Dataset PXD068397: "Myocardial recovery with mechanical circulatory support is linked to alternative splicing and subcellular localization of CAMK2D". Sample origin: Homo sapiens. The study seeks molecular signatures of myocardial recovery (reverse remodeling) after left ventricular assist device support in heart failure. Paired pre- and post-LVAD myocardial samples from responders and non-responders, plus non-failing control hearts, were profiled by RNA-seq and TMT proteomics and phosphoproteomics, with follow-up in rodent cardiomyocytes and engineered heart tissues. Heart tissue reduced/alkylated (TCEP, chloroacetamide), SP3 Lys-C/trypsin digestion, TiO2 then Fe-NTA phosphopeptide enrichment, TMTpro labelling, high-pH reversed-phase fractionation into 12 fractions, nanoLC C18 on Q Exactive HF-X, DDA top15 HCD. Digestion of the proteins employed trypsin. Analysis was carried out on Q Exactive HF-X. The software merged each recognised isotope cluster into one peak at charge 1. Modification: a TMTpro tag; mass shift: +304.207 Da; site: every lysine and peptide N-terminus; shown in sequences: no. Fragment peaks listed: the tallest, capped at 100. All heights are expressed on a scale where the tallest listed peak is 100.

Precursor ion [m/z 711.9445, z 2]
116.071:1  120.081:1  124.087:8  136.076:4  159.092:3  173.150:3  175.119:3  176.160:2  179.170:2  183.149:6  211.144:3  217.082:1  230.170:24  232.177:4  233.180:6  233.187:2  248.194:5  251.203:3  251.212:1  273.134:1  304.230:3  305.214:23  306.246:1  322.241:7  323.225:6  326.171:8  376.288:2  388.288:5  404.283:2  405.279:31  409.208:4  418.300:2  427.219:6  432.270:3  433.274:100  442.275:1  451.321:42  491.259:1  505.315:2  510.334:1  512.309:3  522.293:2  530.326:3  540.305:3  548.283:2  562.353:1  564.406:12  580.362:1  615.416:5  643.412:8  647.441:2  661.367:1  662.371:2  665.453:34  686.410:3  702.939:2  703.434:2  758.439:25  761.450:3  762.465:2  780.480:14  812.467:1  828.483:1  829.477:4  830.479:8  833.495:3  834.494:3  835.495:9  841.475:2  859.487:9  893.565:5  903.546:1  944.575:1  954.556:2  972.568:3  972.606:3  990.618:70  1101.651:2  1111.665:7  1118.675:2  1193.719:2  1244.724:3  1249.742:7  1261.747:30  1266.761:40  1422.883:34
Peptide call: QPLDTIK
Assignment confidence: medium
Not ruled out: QPLDTLK, very low
I/L variants: identical fragment masses.
Measured neutral mass: 1421.874 Da
Peak annotations for the first candidate:
m/z 451.321: y1
m/z 564.406: y2
m/z 665.453: y3
m/z 780.480: y4
m/z 893.565: y5
m/z 990.618: y6
m/z 433.274: b1
m/z 530.326: b2
m/z 643.412: b3
m/z 758.439: b4
m/z 859.487: b5
m/z 972.568: b6
m/z 647.441: y3-18
m/z 762.465: y4-18
m/z 972.606: y6-18
m/z 841.475: b5-18
m/z 954.556: b6-18
m/z 405.279: a1
m/z 615.416: a3
m/z 944.575: a6
m/z 702.939: parent-18^2
m/z 703.434: parent-17^2
m/z 1422.883: parent
m/z 183.149: internal PL-28
m/z 211.144: internal PL
m/z 217.082: internal DT
m/z 326.171: internal PLD
m/z 427.219: internal PLDT
m/z 540.305: internal PLDTI
m/z 305.214: intact tag